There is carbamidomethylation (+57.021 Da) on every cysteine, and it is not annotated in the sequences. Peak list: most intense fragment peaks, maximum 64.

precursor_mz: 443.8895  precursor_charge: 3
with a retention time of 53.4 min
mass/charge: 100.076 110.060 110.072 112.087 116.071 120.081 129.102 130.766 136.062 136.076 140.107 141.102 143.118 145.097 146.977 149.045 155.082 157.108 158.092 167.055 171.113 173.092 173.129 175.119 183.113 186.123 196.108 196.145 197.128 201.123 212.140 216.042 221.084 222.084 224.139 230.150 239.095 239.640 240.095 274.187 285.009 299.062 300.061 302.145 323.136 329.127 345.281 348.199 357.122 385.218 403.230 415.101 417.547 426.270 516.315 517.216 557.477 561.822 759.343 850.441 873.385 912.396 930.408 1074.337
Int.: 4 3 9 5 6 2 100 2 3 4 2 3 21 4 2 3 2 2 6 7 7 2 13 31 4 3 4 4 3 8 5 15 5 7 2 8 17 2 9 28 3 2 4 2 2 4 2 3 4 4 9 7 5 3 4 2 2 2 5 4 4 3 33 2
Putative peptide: VATKGNY(ph)IEVR, probability 99%
Precursor error: -1.7 ppm
Matched intensity: 39%
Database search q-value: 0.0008
Protein: Protein phosphatase 1 regulatory subunit 29 (Elfn2, Q68FM6)
Location: 496-506
Protein's organism: Mus musculus
Precursor neutral mass: 1328.647 Da
What each peak is: 112.087 (imm R-17), 136.076 (imm Y), 143.118 (a2), 157.108 (y1-18), 158.092 (y1-17), 171.113 (b2), 175.119 (y1), 216.042 (imm Y(ph)), 274.187 (y2), 385.218 (y3-18), 403.230 (y3), 415.101 (int GNY(ph)), 516.315 (y4), 759.343 (y5), 873.385 (y6), 912.396 (y7-18), 930.408 (y7)

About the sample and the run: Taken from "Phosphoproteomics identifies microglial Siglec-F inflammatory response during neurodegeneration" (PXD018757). The sample is from Mus musculus. Experimental condition: method: TMT labelled, phosphopeptide enrichment, LC-MS/MS; extract: phosphotyrosine enrichment. Peptides were generated by digestion with trypsin. Precursor fragmentation: HCD.